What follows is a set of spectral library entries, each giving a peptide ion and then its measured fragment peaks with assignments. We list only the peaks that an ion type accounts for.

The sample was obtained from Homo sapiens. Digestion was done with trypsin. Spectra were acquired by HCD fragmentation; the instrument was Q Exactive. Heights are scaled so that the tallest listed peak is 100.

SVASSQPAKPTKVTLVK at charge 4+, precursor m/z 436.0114
101.0712	10	Imm-Q
129.1021	37	y1-H2O
130.0861	8	y1-NH3
131.0813	9	internal AS-CO
147.0763	3	internal SS-CO
147.1127	12	y1
157.0607	3	internal SS-H2O
159.0762	11	internal AS
159.1126	100	a2
169.0969	6	b2-H2O
173.1281	7	internal VT-CO
175.0710	3	internal SS
185.1646	11	internal LV-CO
187.1076	18	b2
198.0875	3	internal SQ-H2O
200.1392	7	internal AK
201.1235	3	internal VT
213.1595	4	internal LV
215.1391	3	internal TL
216.0978	12	internal SQ
246.1812	5	y2
297.1919	10	internal PAK
327.2023	3	internal KPT
394.5908	2	y11^3+
443.2921	5	y8^2+
460.3135	4	y4
507.3389	6	y9^2+
559.3807	3	y5
582.3792	2	y11-H2O^2+
591.3831	47	y11^2+
623.3873	2	internal PAKPTK
640.3999	3	internal PTKVTL
646.4064	4	y12-H2O^2+
646.9022	8	y12-NH3^2+
687.4774	2	y6
698.9283	7	y13^2+
742.4435	6	y14^2+
867.5623	3	y8-H2O
885.5745	34	y8
1013.6701	3	y9
1181.7604	6	y11
Confidence: confident